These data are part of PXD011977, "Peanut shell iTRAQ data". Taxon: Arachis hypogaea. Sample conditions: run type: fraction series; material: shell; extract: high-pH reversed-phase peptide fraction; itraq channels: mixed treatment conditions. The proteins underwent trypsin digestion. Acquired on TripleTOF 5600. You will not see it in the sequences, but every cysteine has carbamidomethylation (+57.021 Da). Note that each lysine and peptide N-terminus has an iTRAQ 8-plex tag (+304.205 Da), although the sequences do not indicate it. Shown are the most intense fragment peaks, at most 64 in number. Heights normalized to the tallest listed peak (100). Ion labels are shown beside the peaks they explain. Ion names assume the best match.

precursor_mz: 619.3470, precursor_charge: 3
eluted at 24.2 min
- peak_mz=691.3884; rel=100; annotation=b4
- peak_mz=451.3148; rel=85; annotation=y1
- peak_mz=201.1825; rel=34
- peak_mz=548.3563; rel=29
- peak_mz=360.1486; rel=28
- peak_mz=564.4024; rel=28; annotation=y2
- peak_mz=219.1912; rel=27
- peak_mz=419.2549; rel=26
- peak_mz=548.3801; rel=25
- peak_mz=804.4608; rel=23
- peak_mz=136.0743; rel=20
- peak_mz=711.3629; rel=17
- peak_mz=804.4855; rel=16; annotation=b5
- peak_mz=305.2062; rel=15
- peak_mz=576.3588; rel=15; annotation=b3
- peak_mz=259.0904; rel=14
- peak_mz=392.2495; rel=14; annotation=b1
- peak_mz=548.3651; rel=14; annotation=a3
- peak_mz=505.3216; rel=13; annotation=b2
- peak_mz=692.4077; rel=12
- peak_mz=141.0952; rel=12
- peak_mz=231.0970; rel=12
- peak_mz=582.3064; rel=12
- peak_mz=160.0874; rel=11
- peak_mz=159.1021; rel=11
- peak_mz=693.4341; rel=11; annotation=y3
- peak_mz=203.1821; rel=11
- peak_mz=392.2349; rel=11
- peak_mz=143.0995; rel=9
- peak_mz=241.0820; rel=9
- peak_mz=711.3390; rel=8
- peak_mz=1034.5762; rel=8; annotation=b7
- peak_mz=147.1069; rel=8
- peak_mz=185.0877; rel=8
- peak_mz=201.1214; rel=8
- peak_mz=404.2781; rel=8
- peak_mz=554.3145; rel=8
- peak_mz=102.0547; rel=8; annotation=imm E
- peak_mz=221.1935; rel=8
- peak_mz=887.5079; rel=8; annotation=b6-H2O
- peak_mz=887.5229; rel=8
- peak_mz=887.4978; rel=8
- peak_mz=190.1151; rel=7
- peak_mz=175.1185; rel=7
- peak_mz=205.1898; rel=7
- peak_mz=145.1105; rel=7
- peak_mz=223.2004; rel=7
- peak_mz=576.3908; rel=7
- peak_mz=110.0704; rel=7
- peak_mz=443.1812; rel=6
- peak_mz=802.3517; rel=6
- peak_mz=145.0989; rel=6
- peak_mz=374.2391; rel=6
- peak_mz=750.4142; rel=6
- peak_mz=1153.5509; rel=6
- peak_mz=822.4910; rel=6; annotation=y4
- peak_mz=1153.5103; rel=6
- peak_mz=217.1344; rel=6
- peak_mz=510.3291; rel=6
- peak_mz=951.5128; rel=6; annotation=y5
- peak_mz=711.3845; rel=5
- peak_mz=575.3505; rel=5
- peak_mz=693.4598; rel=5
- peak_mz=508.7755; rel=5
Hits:
#1 SLADITEEEIK (confidence 99%)
Mods: only the fixed ones; Elemental formula: C67[13C]14H138N18[15N]2O28; Calculated monoisotopic mass: 1855.0400 Da; Precursor error: -11.2 ppm; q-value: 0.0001; Protein's organism: Arachis hypogaea; Stretches of unproven order: none